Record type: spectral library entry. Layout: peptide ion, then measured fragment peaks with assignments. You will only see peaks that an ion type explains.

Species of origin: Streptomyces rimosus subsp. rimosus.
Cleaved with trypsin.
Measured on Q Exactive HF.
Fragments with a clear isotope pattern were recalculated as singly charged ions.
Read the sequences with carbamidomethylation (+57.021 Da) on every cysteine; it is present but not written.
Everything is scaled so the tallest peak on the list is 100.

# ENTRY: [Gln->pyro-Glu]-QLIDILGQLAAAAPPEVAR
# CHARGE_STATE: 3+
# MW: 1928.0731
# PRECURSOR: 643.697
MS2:
141.102 4% <internal-AP-CO>;
143.118 3% <internal-LG-CO>;
157.133 3% <internal-LA-CO>;
169.097 4% <internal-AP>;
171.113 8% <internal-LG>;
175.120 19% <y1>;
185.129 6% <internal-LA>;
186.088 6% <internal-GQ>;
197.130 8% <a2>;
201.124 16% <internal-ID-CO>;
214.120 3% <internal-AAA>;
214.155 5% <internal-QL-CO>;
225.123 4% <b2>;
227.103 3% <internal-PE>;
229.119 22% <internal-ID>;
242.150 5% <internal-QL>;
284.199 4% <internal-ILG>;
299.172 12% <internal-LGQ>;
310.214 7% <a3>;
338.209 10% <b3>;
342.204 4% <internal-LID>;
345.227 7% <y3>;
412.256 4% <internal-ILGQ>;
453.236 40% <b4>;
538.326 7% <a5>;
566.319 11% <b5>;
571.324 17% <y5>;
668.375 100% <y6>;
679.409 4% <b6>;
739.417 25% <y7>;
810.452 23% <y8>;
881.487 32% <y9>;
952.525 20% <y10>;
1065.619 8% <y11>
Conf.: confident, 99%

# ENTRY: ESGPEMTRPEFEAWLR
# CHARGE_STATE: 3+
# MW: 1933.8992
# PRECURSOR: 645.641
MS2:
155.082 11% <internal-GP>;
159.091 18% <W immonium>;
175.119 25% <y1>;
189.087 7% <a2>;
199.072 7% <b2-H2O>;
199.108 9% <internal-PE-CO>;
217.082 4% <b2>;
227.103 16% <internal-PE>;
271.176 4% <y2-NH3>;
284.124 12% <internal-GPE>;
288.204 5% <y2>;
474.285 5% <y3>;
482.188 8% <b5-H2O>;
545.323 14% <y4>;
674.364 7% <y5>;
821.429 9% <y6>;
1047.528 32% <y8>;
1203.630 14% <y9>;
1304.677 59% <y10>;
1435.717 100% <y11>;
1546.749 40% <y12-H2O>;
1564.759 76% <y12>;
1643.804 12% <y13-H2O>;
1661.812 58% <y13>;
1718.834 49% <y14>;
1805.865 17% <y15>
Conf.: confident, 99%

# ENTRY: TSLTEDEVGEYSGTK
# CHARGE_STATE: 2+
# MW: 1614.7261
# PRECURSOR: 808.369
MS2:
129.103 13% <y1-H2O>;
136.075 9% <Y immonium>;
147.112 10% <y1>;
161.093 21% <a2>;
171.077 18% <b2-H2O>;
187.144 11% <internal-LT-CO>;
189.088 38% <b2>;
197.128 7% <internal-LT-H2O>;
201.124 11% <internal-SL>;
213.087 8% <internal-TE-H2O>;
215.139 16% <internal-LT>;
231.099 14% <internal-TE>;
245.076 7% <internal-ED>;
284.162 51% <b3-H2O>;
302.171 12% <b3>;
305.183 15% <y3>;
346.125 8% <internal-TED>;
385.209 14% <b4-H2O>;
392.215 32% <y4>;
403.219 10% <b4>;
555.279 49% <y5>;
684.323 8% <y6>;
723.339 21% <y7-H2O>;
741.343 100% <y7>;
840.413 46% <y8>;
969.452 35% <y9>;
1084.483 78% <y10>;
1195.509 10% <y11-H2O>;
1213.526 60% <y11>;
1314.572 78% <y12>;
1427.665 12% <y13>
Conf.: confident, 99%

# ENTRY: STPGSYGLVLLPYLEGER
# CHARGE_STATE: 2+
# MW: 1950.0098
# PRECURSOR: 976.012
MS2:
136.076 11% <Y immonium>;
155.082 11% <internal-PG>;
171.114 5% <internal-GL>;
175.120 24% <y1>;
199.109 4% <internal-TP>;
224.104 7% <internal-PGS-H2O>;
242.114 14% <internal-PGS>;
361.184 10% <y3>;
405.178 7% <internal-PGSY>;
462.199 4% <internal-PGSYG>;
575.285 18% <internal-PGSYGL>;
844.427 5% <b9-H2O>;
863.428 100% <y7>;
1089.597 77% <y9>;
1188.666 59% <y10>;
1301.749 9% <y11>;
1358.773 46% <y12>;
1521.828 10% <y13>;
1665.881 4% <y15>;
1762.942 10% <y16>
Conf.: confident, 99%